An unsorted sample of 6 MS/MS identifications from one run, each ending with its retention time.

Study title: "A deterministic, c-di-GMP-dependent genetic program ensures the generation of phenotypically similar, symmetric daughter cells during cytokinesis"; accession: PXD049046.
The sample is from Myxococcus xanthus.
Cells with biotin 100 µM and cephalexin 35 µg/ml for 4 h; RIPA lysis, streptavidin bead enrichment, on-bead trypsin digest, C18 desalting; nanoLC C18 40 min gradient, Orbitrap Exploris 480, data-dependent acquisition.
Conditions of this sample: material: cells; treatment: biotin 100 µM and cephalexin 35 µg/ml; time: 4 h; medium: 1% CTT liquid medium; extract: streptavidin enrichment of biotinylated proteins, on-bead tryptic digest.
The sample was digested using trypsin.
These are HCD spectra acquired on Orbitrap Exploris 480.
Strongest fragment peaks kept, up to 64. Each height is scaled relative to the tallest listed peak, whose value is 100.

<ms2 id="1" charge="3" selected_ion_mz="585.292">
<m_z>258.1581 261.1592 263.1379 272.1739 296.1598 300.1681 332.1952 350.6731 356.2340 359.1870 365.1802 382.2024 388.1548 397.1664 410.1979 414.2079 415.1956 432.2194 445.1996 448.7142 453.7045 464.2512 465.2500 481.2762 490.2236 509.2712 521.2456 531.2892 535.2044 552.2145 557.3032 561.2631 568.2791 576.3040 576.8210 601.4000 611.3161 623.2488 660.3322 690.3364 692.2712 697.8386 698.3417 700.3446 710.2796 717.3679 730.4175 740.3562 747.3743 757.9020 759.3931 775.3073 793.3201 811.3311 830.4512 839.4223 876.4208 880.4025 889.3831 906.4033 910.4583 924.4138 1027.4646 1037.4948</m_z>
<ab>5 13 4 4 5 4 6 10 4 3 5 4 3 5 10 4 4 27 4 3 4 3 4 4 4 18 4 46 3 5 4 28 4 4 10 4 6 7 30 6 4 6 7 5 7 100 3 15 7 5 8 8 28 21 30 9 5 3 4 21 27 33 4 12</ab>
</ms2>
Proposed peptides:
#1 NGQHDASTLIWVQER | 0.99
Annotation: 272.1739 -> internal IW-CO | 300.1681 -> internal IW | 350.6731 -> y5-NH3^2 | 359.1870 -> y5^2 | 397.1664 -> b8-H2O^2 | 414.2079 -> y3-H2O | 415.1956 -> y3-NH3 | 432.2194 -> y3 | 453.7045 -> b9-H2O^2 | 531.2892 -> y4 | 552.2145 -> b5 | 557.3032 -> y9-H2O^2 | 623.2488 -> b6 | 692.2712 -> b7-H2O | 700.3446 -> y5-NH3 | 710.2796 -> b7 | 717.3679 -> y5 | 793.3201 -> b8-H2O | 811.3311 -> b8 | 830.4512 -> y6 | 906.4033 -> b9-H2O | 924.4138 -> b9 | 1037.4948 -> b10
Retention time: 22.7 min

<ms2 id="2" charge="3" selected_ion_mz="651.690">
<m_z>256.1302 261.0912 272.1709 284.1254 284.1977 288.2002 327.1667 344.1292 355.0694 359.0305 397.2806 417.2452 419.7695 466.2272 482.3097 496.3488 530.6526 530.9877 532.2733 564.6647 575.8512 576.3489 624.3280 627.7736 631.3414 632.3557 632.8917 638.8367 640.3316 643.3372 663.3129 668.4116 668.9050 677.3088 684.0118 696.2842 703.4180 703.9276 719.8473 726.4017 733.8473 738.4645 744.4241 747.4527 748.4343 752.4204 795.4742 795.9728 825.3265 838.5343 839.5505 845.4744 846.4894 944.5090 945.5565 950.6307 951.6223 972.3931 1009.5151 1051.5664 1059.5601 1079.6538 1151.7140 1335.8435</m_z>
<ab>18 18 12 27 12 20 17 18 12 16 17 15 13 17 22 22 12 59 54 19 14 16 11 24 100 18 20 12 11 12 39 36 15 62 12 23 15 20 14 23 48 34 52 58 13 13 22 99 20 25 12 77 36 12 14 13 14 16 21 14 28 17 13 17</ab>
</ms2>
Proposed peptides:
#1 ILVAVDDPADVTLVDELR | 0.99
Annotation: 284.1254 -> internal DPA | 284.1977 -> internal LVA | 288.2002 -> y2 | 397.2806 -> b4 | 417.2452 -> y3 | 496.3488 -> b5 | 532.2733 -> y4 | 631.3414 -> y5 | 726.4017 -> b7 | 744.4241 -> y6 | 845.4744 -> y7 | 1009.5151 -> b10 | 1059.5601 -> y9
Retention time: 33.8 min

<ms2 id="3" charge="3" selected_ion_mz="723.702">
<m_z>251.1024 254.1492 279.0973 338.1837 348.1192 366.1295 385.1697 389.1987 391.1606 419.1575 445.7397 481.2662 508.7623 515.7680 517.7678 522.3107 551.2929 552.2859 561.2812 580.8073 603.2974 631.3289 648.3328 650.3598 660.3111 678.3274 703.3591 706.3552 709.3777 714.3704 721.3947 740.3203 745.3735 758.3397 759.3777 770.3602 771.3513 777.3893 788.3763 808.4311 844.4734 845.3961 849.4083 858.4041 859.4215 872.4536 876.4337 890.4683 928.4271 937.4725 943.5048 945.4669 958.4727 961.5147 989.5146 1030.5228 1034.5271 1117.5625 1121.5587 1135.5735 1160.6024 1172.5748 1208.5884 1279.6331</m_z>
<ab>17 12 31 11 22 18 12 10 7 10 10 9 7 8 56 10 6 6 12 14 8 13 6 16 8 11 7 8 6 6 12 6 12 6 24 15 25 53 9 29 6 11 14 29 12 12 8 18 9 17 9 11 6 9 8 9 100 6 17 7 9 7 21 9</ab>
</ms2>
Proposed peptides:
#1 EPHASVGVIASSPESAQAIYR | 0.99
Annotation: 338.1837 -> y2 | 385.1697 -> internal PESA | 389.1987 -> b8^2 | 445.7397 -> b9^2 | 481.2662 -> b10^2 | 508.7623 -> y9-H2O^2 | 515.7680 -> b11-H2O^2 | 517.7678 -> y9^2 | 522.3107 -> y4 | 552.2859 -> y10-H2O^2 | 561.2812 -> y10^2 | 603.2974 -> b6-H2O | 650.3598 -> y5 | 660.3111 -> b7-H2O | 678.3274 -> b7 | 721.3947 -> y6 | 759.3777 -> b8-H2O | 777.3893 -> b8 | 808.4311 -> y7 | 872.4536 -> b9-H2O | 890.4683 -> b9 | 937.4725 -> y8 | 943.5048 -> b10-H2O | 961.5147 -> b10 | 1030.5228 -> b11-H2O | 1034.5271 -> y9 | 1117.5625 -> b12-H2O | 1121.5587 -> y10 | 1135.5735 -> b12 | 1208.5884 -> y11 | 1279.6331 -> y12
Retention time: 21.2 min

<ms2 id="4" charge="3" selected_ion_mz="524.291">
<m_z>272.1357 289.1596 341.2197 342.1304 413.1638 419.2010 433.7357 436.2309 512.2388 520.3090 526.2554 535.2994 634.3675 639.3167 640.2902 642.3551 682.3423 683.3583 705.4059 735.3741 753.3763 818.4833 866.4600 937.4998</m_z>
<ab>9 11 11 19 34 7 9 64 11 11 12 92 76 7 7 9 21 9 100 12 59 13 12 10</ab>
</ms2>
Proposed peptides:
#1 VQLPDEAIAVVFNR | 0.99
Annotation: 272.1357 -> y2-NH3 | 289.1596 -> y2 | 341.2197 -> b3 | 342.1304 -> internal PDE | 413.1638 -> internal PDEA | 419.2010 -> y3-NH3 | 436.2309 -> y3 | 526.2554 -> internal PDEAI | 535.2994 -> y4 | 634.3675 -> y5 | 682.3423 -> b6 | 705.4059 -> y6 | 735.3741 -> b7-H2O | 753.3763 -> b7 | 818.4833 -> y7 | 866.4600 -> b8 | 937.4998 -> b9
Retention time: 34.4 min

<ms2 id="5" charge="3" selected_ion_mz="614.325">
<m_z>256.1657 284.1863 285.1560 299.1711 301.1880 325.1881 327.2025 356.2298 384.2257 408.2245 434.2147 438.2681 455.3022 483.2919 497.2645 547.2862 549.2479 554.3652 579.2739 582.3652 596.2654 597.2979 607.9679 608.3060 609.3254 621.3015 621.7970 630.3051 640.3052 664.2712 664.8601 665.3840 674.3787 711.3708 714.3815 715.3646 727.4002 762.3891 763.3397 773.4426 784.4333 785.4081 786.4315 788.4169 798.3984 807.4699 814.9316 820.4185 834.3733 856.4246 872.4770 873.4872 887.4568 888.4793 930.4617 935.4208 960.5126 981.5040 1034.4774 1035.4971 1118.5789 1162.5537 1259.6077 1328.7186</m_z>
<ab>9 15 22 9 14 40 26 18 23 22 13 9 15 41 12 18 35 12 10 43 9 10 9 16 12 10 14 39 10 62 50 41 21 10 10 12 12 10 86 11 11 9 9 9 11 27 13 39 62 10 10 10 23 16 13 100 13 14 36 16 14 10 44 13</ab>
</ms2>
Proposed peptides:
#1 VVAGVGVPQVTAVDDC(cam)VR | 0.99
Annotation: 256.1657 -> internal VGV | 285.1560 -> internal AGVG | 325.1881 -> internal VPQ | 327.2025 -> b4 | 434.2147 -> y3 | 483.2919 -> b6 | 549.2479 -> y4 | 554.3652 -> a7 | 582.3652 -> b7 | 621.3015 -> y11-H2O^2 | 621.7970 -> y11-NH3^2 | 630.3051 -> y11^2 | 664.2712 -> y5 | 763.3397 -> y6 | 807.4699 -> b9 | 834.3733 -> y7 | 935.4208 -> y8 | 1034.4774 -> y9 | 1162.5537 -> y10 | 1259.6077 -> y11
Retention time: 23.9 min

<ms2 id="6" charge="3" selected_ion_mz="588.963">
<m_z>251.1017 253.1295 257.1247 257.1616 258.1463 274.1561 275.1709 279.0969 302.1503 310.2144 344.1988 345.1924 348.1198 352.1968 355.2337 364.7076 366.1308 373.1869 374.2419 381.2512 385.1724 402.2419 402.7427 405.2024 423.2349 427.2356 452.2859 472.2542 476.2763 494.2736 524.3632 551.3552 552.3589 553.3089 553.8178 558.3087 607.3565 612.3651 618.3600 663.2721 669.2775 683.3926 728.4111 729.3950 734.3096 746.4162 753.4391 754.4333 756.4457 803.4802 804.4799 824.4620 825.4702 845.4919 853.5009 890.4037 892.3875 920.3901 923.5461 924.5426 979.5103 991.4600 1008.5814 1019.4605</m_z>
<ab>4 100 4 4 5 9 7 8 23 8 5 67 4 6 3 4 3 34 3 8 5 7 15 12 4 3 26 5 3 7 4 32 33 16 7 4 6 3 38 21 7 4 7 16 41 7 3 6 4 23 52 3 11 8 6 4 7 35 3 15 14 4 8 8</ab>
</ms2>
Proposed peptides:
#1 REDFDAWVQPFVQK | 0.99
Annotation: 257.1616 -> y2-H2O | 258.1463 -> y2-NH3 | 275.1709 -> y2 | 344.1988 -> internal PFV | 373.1869 -> a3 | 374.2419 -> y3 | 472.2542 -> internal VQPF | 618.3600 -> y5 | 663.2721 -> b5 | 729.3950 -> y6-NH3 | 734.3096 -> b6 | 746.4162 -> y6 | 845.4919 -> y7 | 892.3875 -> a7 | 920.3901 -> b7 | 991.4600 -> a8 | 1019.4605 -> b8
Retention time: 30.5 min